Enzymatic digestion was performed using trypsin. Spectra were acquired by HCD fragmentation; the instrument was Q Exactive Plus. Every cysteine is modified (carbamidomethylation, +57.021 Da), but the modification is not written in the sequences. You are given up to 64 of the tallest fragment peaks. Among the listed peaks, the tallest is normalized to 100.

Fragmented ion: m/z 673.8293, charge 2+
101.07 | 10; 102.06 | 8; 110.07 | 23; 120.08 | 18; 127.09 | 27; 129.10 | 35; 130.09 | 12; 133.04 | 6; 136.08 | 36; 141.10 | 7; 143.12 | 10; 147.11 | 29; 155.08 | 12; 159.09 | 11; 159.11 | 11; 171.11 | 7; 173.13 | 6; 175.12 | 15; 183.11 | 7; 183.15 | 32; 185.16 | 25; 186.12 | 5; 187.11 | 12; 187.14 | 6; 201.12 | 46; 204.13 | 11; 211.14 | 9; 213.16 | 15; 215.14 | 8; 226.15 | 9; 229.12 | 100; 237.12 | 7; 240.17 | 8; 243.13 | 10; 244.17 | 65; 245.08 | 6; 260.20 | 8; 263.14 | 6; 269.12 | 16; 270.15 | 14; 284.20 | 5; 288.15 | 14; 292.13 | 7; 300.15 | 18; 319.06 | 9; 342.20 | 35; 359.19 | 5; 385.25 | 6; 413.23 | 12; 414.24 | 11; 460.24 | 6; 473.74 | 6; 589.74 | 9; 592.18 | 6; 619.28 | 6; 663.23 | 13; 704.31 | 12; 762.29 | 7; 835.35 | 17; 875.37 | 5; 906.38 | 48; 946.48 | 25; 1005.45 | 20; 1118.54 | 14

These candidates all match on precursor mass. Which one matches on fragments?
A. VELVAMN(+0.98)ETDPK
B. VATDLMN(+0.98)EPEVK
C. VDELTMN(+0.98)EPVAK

Answer: A

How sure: 95%
Fragment assignments: 102.06 [Imm-E], 129.10 [y_1-18], 130.09 [y_1-17], 147.11 [y_1], 201.12 [a_2], 226.15 [y_2-18], 229.12 [b_2], 244.17 [y_2], 284.20 [internal LVA], 342.20 [b_3], 359.19 [y_3], 460.24 [y_4], 704.31 [y_6], 835.35 [y_7], 906.38 [y_8], 1005.45 [y_9], 1118.54 [y_10]